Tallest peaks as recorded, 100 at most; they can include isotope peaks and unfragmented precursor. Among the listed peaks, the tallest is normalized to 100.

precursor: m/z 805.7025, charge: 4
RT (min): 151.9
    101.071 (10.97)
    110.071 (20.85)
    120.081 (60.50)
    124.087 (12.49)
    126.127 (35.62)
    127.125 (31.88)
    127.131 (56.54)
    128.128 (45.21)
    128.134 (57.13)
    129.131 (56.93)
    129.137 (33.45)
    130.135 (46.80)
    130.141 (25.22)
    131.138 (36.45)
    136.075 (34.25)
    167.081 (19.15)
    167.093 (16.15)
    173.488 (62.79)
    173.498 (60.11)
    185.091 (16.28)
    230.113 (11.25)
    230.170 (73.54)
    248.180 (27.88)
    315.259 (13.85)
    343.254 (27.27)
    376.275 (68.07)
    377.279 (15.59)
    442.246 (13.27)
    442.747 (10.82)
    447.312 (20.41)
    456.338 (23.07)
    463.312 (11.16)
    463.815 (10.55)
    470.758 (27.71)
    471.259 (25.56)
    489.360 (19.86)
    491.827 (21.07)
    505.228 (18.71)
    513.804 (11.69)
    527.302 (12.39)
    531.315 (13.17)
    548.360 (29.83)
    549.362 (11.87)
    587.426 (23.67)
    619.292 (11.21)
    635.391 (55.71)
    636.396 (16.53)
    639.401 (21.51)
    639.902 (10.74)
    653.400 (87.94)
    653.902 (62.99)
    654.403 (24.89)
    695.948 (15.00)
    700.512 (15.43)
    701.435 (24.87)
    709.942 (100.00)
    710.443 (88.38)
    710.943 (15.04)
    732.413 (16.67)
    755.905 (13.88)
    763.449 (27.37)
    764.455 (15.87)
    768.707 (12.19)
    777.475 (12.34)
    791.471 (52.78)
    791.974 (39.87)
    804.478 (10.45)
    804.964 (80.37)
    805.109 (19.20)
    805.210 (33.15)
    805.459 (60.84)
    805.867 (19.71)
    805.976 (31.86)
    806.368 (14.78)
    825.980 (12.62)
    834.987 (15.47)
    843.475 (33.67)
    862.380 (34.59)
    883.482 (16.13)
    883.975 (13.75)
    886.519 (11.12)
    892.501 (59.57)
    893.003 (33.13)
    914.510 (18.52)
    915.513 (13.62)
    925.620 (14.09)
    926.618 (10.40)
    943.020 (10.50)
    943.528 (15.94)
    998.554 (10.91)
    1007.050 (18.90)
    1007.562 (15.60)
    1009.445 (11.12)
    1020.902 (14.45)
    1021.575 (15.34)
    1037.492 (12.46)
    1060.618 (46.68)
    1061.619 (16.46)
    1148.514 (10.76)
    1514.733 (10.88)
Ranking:
- [TMT6plex]-K[TMT6plex]IPQGPPEIYSDTQFPSLQSTAK[TMT6plex]: 0.99
PTMs: a TMT 6/10/11-plex tag on the N-terminus, a TMT 6/10/11-plex tag on K1 and a TMT 6/10/11-plex tag on K23
Elemental formula: C138[13C]12H238N31[15N]3O43
Calculated mass: 3218.7796 Da
Matched intensity: 62%
Backbone bonds with an ion: 17 of 22
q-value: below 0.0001
Fragment ions: 101.07 (imm. Q), 120.08 (imm. F), 126.13 (tag reporter), 127.13 (tag reporter), 127.13 (tag reporter), 128.13 (tag reporter), 128.13 (tag reporter), 129.13 (tag reporter), 129.14 (tag reporter), 130.14 (tag reporter), 130.14 (tag reporter), 131.14 (tag reporter), 136.08 (imm. Y), 167.08 (PS-H2O internal), 185.09 (PS internal), 230.11 (TQ internal), 230.17 (intact tag), 376.28 (y1), 377.28 (y1 13C), 447.31 (y2), 463.31 (b4^2+), 463.82 (b4^2+ 13C), 491.83 (b5^2+), 548.36 (y3), 549.36 (y3 13C), 587.43 (b1), 635.39 (y4), 636.40 (y4 13C), 653.40 (b8^2+), 653.90 (b8^2+ 13C), 654.40 (b8^2+ 13C2), 700.51 (b2), 709.94 (b9^2+), 710.44 (b9^2+ 13C), 710.94 (b9^2+ 13C2), 763.45 (y5), 764.46 (y5 13C), 791.47 (b10^2+), 791.97 (b10^2+ 13C), 825.98 (b11-H2O^2+), 834.99 (b11^2+), 892.50 (b12^2+), 893.00 (b12^2+ 13C), 925.62 (b4), 926.62 (b4 13C), 943.02 (b13^2+), 943.53 (b13^2+ 13C), 1007.05 (b14^2+), 1060.62 (y8), 1061.62 (y8 13C)

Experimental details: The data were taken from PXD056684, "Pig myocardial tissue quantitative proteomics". Organism: Sus scrofa domesticus. Sample details: strain: Large White; material: myocardial tissue. The peptides result from digestion with trypsin. Which instrument and fragmentation? Orbitrap Fusion and HCD.